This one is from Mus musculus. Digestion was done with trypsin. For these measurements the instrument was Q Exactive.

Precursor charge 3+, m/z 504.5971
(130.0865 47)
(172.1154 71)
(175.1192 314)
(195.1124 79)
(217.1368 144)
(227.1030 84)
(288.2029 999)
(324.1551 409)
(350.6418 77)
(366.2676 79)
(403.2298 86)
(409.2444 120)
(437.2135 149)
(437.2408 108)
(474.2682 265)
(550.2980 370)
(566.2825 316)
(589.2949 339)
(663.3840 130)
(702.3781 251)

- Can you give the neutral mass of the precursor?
  Multiplying (m/z − 1.00728) by 3 gives a neutral mass of 1510.769 Da.

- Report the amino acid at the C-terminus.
  Arginine [R].

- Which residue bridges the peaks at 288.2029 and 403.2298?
  Spacing 115.0269 -> aspartate (D), residue mass 115.0269.

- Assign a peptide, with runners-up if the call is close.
  MLPPEIELDADLR - confident

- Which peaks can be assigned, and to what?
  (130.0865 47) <?>
(172.1154 71) <?>
(175.1192 314) <y1>
(195.1124 79) <internal PP>
(217.1368 144) <a2>
(227.1030 84) <internal PE>
(288.2029 999) <y2>
(324.1551 409) <internal PPE>
(350.6418 77) <?>
(366.2676 79) <?>
(403.2298 86) <y3>
(409.2444 120) <?>
(437.2135 149) <?>
(437.2408 108) <internal LPPE>
(474.2682 265) <y4>
(550.2980 370) <?>
(566.2825 316) <internal PPEIE>
(589.2949 339) <y5>
(663.3840 130) <?>
(702.3781 251) <y6>

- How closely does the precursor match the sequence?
  The deviation from the calculated m/z of 504.5973 is -0.4 ppm.

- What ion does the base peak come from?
  Ion: y2. m/z: 288.2029. Corresponds to the last 2 residues (LR), charge 1+.

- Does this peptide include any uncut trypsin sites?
  Count: 0.